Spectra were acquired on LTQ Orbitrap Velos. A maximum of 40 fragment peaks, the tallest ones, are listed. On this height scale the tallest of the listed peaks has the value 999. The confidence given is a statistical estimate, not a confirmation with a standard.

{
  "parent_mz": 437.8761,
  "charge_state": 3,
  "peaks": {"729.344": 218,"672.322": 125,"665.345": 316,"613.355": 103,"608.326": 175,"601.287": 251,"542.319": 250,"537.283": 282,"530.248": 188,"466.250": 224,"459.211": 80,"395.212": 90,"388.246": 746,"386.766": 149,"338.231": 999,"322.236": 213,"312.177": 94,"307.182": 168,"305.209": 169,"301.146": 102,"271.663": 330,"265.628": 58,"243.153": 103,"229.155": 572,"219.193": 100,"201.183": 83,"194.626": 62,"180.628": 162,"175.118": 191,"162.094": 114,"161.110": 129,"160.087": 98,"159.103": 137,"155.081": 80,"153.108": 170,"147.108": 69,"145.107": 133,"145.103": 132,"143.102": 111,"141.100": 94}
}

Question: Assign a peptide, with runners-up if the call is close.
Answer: [iTRAQ8plex]-T[Phospho]PGAAAM[Oxidation]HR
P(correct): 0.99

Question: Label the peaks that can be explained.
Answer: 175.118 -> y1 | 265.628 -> y4(2+) | 301.146 -> y5(2+) | 305.209 -> tag ion | 312.177 -> y2 | 395.212 -> y3-64 | 459.211 -> y3 | 466.250 -> y4-64 | 530.248 -> y4 | 537.283 -> y5-64 | 542.319 -> b3-98 | 601.287 -> y5 | 608.326 -> y6-64 | 613.355 -> b4-98 | 665.345 -> y7-64 | 672.322 -> y6 | 729.344 -> y7

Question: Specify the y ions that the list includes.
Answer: y1, y2, y3, y4, y5, y6 and y7.

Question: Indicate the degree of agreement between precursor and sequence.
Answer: Since the calculated m/z is 437.8776, the error works out to -3.4 ppm.